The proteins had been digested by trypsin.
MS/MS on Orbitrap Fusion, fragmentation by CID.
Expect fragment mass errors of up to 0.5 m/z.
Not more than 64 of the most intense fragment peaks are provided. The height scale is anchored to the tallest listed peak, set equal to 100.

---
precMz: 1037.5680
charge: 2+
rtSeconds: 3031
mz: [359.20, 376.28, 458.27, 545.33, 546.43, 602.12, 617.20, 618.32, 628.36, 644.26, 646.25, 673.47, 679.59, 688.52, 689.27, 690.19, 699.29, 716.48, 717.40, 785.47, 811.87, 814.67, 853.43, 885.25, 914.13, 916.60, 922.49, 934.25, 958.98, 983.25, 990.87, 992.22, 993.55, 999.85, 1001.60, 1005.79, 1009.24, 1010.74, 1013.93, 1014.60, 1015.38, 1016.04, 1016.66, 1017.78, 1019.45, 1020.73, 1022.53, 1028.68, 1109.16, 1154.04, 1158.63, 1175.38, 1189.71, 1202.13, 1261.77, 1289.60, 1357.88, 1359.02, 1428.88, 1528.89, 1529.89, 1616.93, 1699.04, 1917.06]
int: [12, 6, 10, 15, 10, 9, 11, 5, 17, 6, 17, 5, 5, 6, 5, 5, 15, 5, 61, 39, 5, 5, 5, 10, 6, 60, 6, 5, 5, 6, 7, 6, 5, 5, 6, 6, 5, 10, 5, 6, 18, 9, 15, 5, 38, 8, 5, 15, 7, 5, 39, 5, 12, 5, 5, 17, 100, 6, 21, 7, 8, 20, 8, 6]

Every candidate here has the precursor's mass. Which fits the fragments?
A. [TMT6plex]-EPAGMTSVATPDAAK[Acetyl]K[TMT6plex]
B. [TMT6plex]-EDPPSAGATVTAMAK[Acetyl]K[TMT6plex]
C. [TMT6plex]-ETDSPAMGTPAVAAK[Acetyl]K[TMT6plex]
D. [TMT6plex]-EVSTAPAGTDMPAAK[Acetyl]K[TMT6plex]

D, [TMT6plex]-EVSTAPAGTDMPAAK[Acetyl]K[TMT6plex].

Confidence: 99%
What each peak is: 359.20: b1, 376.28: y1, 458.27: b2, 545.33: b3, 546.43: y2, 628.36: b4-H2O, 646.25: b4, 679.59: y11(2+), 688.52: y4, 699.29: b5-H2O, 717.40: b5, 785.47: y5, 916.60: y6, 1014.60: y7-NH3, 1028.68: precursor-H2O(2+), 1158.63: b10, 1189.71: y9, 1289.60: b11, 1357.88: y11, 1359.02: y11 iso1, 1428.88: y12, 1528.89: b14, 1529.89: y13, 1616.93: y14